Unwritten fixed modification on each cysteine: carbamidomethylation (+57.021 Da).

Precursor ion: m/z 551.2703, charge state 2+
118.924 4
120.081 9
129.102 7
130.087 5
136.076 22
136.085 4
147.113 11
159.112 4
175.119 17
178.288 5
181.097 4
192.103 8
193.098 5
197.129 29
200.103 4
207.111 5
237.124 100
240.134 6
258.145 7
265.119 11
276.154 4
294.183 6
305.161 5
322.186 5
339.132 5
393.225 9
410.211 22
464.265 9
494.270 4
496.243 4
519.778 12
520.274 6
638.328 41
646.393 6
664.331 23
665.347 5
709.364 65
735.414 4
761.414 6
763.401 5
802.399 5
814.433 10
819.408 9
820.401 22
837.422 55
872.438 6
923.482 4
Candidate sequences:
  TYQASSAAFR (prob. 0.99)
Mass error: +0.9 ppm
Share of listed intensity explained: 65%
Bond coverage: 8 of 9
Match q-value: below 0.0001
Protein match: Protein FAM168A (FAM168A, Q92567)
Neutral mass: 1100.526 Da
Peak identities:
120.081: imm(F)
136.076: imm(Y)
175.119: y1
200.103: int(QA)
237.124: a2
265.119: b2
276.154: y5(2+)
305.161: y2-NH3
322.186: y2
393.225: y3
410.211: y8-H2O(2+)
464.265: y4
638.328: y6
709.364: y7
819.408: y8-H2O
820.401: y8-NH3
837.422: y8

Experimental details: Sample organism: Homo sapiens. Proteolysis was carried out with trypsin. Setup: Orbitrap Fusion Lumos, HCD.